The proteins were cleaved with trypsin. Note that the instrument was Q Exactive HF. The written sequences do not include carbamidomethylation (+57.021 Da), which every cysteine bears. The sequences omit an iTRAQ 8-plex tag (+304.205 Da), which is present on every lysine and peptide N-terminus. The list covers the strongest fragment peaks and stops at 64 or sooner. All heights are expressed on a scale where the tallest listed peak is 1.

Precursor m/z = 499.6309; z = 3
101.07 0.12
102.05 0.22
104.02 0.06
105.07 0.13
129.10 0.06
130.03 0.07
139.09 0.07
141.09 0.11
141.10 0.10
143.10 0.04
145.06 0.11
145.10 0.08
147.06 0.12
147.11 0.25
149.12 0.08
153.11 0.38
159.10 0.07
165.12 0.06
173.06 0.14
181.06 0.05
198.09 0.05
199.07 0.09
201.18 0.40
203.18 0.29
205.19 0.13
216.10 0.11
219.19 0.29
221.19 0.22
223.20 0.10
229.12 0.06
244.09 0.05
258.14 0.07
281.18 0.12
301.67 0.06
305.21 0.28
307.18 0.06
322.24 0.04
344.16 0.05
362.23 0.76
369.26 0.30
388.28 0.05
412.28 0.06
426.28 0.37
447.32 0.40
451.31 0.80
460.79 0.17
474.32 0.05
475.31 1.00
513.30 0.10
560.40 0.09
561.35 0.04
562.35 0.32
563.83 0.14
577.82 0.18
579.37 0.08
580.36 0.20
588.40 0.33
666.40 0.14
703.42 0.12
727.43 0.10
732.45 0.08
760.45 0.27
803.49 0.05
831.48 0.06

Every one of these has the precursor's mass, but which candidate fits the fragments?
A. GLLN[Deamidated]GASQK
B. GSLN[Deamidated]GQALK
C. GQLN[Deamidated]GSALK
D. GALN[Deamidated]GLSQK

Option: A; peptide: GLLN[Deamidated]GASQK.

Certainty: 99%
Peak annotations:
| m/z | ion |
|---|---|
| 451.31 | y1 |
| 579.37 | y2 |
| 666.40 | y3 |
| 362.23 | b1 |
| 475.31 | b2 |
| 588.40 | b3 |
| 703.42 | b4 |
| 760.45 | b5 |
| 831.48 | b6 |
| 562.35 | y2-NH3 |
| 447.32 | a2 |
| 560.40 | a3 |
| 732.45 | a5 |
| 803.49 | a6 |
| 198.09 | int. GAS-H2O |
| 216.10 | int. GAS |
| 101.07 | Q immonium |
| 305.21 | whole tag |